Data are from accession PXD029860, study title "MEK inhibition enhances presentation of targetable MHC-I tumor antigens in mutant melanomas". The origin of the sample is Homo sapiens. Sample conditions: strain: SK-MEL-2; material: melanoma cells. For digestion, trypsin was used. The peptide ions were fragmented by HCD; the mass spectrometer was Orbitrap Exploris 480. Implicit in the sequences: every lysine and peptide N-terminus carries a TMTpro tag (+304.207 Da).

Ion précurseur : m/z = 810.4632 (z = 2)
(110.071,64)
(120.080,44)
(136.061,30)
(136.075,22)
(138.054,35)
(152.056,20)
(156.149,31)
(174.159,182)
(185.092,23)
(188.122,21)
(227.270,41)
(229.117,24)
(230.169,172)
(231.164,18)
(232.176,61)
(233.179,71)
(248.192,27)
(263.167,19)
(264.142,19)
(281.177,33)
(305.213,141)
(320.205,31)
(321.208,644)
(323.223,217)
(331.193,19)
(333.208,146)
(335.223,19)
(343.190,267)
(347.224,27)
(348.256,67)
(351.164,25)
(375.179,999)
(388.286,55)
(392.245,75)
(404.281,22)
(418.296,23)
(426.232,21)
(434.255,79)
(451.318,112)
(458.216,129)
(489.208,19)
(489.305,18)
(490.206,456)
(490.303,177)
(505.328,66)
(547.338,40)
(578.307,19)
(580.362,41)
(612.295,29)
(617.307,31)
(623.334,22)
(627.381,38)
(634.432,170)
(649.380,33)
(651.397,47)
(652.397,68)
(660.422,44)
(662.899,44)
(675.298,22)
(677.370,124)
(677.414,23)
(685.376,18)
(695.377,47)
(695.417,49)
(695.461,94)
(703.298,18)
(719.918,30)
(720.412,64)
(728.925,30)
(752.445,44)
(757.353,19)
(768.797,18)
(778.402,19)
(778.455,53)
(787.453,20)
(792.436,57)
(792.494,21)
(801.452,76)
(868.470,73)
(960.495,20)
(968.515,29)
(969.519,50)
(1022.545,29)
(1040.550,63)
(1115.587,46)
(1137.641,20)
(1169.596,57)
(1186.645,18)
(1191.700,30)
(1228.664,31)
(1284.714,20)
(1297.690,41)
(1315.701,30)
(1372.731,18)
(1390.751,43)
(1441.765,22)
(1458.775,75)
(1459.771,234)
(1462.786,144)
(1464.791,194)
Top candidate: SLFSETAEK
Confidence in the match: 90%
Formula: C60[13C]14H120N12[15N]4O23
Cleavages seen: 7 of 8
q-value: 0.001
Neutral mass: 1618.912 Da
Specificity: one end was not made by the enzyme
Marked peaks:
| m/z | ion |
|---|---|
| 305.213 | cleaved tag |
| 451.318 | y1 |
| 801.452 | parent-H2O++ |
| 392.245 | b1 |
| 868.470 | b5 |
| 652.397 | b3 |
| 505.328 | b2 |
| 1040.550 | b7 |
| 1169.596 | b8 |
| 969.519 | b6 |
| 651.397 | y3 |
| 1115.587 | y7 |
| 752.445 | y4 |
| 120.080 | immonium F |
| 580.362 | y2 |
| 1228.664 | y8 |
| 968.515 | y6 |
| 1022.545 | b7-H2O |